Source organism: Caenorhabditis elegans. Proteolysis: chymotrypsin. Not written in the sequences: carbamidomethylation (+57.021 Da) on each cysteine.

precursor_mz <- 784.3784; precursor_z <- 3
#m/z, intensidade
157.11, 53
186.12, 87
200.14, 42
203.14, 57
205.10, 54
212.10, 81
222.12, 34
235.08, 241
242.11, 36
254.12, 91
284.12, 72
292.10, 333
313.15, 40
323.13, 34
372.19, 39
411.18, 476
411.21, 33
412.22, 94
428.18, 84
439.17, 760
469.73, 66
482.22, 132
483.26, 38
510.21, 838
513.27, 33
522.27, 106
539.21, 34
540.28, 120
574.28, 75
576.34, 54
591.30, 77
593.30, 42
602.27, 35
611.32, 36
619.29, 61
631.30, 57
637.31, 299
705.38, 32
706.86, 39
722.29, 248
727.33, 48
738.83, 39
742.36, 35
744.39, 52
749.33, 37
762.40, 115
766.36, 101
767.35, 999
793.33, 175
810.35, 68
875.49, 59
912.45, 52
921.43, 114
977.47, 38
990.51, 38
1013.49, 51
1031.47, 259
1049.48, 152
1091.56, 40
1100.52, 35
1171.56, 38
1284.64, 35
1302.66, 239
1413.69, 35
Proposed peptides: unidentified
Observed mass: 2350.113 Da